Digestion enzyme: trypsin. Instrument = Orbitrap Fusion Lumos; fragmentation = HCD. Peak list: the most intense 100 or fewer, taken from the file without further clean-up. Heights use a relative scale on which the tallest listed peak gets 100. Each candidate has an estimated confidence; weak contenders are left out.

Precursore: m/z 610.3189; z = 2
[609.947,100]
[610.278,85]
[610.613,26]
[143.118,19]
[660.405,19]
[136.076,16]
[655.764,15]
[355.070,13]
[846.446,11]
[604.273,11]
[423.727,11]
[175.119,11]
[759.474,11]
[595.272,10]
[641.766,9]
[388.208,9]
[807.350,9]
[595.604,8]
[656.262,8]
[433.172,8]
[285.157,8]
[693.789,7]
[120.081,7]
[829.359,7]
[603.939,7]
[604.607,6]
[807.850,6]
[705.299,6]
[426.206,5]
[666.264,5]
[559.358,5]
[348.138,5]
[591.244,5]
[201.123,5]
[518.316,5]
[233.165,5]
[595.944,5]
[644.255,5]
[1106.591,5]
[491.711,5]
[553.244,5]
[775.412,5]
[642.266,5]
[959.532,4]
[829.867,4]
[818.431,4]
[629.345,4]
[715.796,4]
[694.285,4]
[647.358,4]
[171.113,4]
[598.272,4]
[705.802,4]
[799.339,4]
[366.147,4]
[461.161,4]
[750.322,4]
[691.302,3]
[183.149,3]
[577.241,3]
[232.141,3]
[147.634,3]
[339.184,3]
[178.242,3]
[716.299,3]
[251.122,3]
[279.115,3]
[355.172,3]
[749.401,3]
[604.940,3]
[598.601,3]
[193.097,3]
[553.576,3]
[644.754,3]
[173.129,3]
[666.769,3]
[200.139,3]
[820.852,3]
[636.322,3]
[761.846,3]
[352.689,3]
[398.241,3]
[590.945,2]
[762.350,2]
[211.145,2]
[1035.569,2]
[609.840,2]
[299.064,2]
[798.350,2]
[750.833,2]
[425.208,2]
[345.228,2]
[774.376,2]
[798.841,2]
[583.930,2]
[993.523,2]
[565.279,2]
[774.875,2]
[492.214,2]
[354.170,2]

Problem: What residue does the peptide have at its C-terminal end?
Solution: Residue: arginine (R).

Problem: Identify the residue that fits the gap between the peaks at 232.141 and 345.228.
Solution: The spacing comes out at 113.087. That corresponds to leucine or isoleucine (L/I), residue mass 113.084.

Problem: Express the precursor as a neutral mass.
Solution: First m/z − 1.00728, then × 2: 1218.623 Da.

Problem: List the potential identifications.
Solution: (-17.03)-QEGYVTTLLGR
Confidence: secure, 99%
Next best: n/a

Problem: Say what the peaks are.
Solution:
175.12 → y1
232.14 → y2
345.23 → y3
559.36 → y5
660.41 → y6
759.47 → y7
644.26 → b6-NH3
136.08 → imm Y